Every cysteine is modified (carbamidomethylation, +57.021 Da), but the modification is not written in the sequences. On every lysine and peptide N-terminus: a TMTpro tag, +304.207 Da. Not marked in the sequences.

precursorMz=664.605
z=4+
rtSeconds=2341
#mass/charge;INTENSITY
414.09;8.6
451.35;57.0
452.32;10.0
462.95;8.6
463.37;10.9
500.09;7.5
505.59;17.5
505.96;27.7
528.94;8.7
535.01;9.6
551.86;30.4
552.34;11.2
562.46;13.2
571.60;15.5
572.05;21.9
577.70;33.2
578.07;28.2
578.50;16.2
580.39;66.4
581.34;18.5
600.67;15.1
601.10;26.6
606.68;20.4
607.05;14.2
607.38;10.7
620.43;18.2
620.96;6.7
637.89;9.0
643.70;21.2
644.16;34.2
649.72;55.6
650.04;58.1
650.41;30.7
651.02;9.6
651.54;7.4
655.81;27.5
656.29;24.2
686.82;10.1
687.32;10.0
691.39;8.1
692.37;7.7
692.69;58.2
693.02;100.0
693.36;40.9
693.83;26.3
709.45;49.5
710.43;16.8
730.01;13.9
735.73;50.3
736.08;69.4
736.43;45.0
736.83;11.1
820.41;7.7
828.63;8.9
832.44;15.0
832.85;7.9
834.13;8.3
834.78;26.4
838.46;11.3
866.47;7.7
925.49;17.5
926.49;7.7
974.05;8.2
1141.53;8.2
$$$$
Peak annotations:
451.35 y(1)
580.39 y(2)
709.45 y(3)
838.46 y(4)
925.49 y(5)
463.37 y(5) 2+
1141.53 y(7)
571.60 y(7) 2+
551.86 b(4) 2+
620.43 b(5) 2+
577.70 b(9) 3+
974.05 b(11) 2+
650.04 b(11) 3+
693.02 b(12) 3+
736.08 b(13) 3+
691.39 y(3)-H2O
820.41 y(4)-H2O
562.46 y(2)-H2O or y(7)-H2O 2+
452.32 y(1) 13C
581.34 y(2) 13C
710.43 y(3) 13C
926.49 y(5) 13C
Shortlist:
* KNNHHFQSESEEEK - confident
Calculated monoisotopic mass: 2654.3870 Da; Cleavages seen: 8 of 13; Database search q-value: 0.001; Residues the ladder does not order: K1-H4, F6-Q7, S8-E9

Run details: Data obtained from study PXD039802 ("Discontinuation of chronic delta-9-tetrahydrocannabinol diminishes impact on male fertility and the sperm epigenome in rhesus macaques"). The biological material was derived from Macaca mulatta. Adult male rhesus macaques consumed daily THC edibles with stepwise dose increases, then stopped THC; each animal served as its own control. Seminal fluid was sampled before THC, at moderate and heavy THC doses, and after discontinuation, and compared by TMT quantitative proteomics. Conditions of this sample: run type: fraction series; material: seminal fluid; mixed conditions: pre-THC, moderate THC, heavy THC and post-discontinuation samples plus pooled reference. Proteins were subjected to digestion with trypsin. Source instrument: Orbitrap Fusion. MS2 resolution: low (0.5 m/z tolerance).